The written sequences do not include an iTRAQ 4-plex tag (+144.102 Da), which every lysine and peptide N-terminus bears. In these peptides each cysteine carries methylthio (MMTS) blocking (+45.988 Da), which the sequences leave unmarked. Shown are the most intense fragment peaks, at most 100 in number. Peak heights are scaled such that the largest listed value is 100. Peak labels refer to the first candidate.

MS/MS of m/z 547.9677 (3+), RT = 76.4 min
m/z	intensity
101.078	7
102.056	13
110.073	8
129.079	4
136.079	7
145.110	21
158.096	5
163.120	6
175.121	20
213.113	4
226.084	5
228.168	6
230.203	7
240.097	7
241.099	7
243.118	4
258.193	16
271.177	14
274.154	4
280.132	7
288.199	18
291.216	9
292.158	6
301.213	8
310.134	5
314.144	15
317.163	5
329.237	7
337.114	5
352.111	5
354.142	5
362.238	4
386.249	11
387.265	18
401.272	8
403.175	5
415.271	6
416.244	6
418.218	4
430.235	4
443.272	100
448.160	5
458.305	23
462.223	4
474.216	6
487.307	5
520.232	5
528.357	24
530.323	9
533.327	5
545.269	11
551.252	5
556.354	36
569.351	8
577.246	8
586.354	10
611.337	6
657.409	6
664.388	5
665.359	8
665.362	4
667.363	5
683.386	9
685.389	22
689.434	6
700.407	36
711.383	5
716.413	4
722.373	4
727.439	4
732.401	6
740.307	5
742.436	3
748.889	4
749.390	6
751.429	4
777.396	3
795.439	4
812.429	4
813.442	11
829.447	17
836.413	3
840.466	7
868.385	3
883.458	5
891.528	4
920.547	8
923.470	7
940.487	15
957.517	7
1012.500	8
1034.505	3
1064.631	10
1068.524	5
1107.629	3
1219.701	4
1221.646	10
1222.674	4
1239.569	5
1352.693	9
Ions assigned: b4 at 443.272, y6 at 700.407, b5 at 556.354, a5 at 528.357, y4 at 458.305, b6 at 685.389, tag ion at 145.110, y1 at 175.121, y2 at 288.199, y3 at 387.265, y7 at 829.447, b1 at 258.193, y8-NH3 at 940.487, int NQA at 314.144, y2-NH3 at 271.177, b3 at 386.249, b7 at 813.442, y5 at 586.354, y6-NH3 at 683.386, y5-NH3 at 569.351, y8 at 957.517, b2 at 329.237, y1-NH3 at 158.096, y9-H2O at 1068.524, y7-NH3 at 812.429, b7-H2O at 795.439
Assignment: LAGGIEQENQAVLR
Estimated probability: 0.99
Modified residues: only the fixed ones
Error: -9.4 ppm
Share of listed intensity explained: 53%
Cleavages seen: 13 of 13
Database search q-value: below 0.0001
Source protein: DNA mismatch repair protein MutS (DN052_03920, A0A2W1K5K1)
Organism: Acidithiobacillus ferrooxidans
Measured neutral mass: 1640.881 Da
Stretches of unproven order: none

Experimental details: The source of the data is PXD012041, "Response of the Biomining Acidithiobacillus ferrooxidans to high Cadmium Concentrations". The sample analysed here came from Acidithiobacillus ferrooxidans ATCC 53993. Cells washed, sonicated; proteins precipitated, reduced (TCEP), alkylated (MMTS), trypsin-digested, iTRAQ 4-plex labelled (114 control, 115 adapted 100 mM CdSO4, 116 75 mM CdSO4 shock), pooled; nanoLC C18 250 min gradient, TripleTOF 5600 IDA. Digestion protease: trypsin. The mass spectrometer used for acquisition was TripleTOF 5600.